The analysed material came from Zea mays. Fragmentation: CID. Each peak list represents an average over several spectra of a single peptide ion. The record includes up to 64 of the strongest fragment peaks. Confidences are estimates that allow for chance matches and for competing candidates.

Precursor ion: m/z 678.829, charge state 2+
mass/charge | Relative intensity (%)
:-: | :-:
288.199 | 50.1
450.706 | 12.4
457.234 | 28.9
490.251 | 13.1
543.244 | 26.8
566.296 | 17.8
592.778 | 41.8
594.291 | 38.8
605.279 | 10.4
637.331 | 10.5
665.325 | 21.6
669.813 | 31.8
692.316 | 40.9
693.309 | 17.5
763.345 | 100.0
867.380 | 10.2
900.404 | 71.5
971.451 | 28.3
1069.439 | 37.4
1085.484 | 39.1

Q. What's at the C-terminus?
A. Arginine, written R.

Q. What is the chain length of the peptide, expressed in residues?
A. The peptide has 13 residues.

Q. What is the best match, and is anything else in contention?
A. TAVNAHASDSDLR
Posterior probability: 0.99

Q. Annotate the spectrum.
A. 288.20 y2; 450.71 y8(2+); 457.23 b5; 490.25 y4; 543.24 y10(2+); 566.30 a6; 592.78 y11(2+); 594.29 b6; 605.28 y5; 637.33 a7; 665.33 b7; 669.81 p-H2O(2+); 692.32 y6; 693.31 y6 M+1; 763.35 y7; 867.38 b9; 900.40 y8; 971.45 y9; 1069.44 b11; 1085.48 y10

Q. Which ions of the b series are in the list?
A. b5, b6, b7, b9 and b11.

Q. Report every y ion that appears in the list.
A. y2, y4, y5, y6, y7, y8, y9, y10 and y11.

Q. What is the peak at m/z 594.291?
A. For m/z 594.291, the assignment is b6: the first 6 residues (TAVNAH), charge 1+.